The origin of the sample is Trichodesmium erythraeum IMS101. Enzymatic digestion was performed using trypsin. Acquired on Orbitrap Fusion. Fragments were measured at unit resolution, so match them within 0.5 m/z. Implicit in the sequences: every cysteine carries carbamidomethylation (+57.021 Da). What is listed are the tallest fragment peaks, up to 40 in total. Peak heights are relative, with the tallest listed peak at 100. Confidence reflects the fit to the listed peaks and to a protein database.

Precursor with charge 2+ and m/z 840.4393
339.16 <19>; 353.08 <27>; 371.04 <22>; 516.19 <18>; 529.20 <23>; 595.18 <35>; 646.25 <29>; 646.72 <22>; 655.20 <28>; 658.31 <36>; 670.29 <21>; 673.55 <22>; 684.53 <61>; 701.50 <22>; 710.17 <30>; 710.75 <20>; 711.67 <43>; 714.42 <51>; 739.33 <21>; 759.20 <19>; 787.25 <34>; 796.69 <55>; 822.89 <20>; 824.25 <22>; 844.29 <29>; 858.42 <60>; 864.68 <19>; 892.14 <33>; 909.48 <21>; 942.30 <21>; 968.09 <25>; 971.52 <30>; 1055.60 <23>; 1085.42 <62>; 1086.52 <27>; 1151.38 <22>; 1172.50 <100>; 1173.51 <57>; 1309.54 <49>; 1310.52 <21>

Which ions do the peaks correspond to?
{"y4": 529.20, "y5": 658.31, "y6": 787.25, "y7": 858.42, "y8": 971.52, "y9": 1085.42, "y10": 1172.50, "y11": 1309.54, "y11 2+": 655.20, "b3": 371.04, "b5": 595.18, "b10": 1151.38, "y11-H2O 2+": 646.25, "b3-H2O": 353.08, "y9 M+1": 1086.52, "y10 M+1": 1173.51, "y11 M+1": 1310.52}

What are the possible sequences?
EIQHSNLAEELLQR - confident, 99%

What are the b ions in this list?
b3, b5 and b10.

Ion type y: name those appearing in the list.
y4, y5, y6, y7, y8, y9, y10 and y11.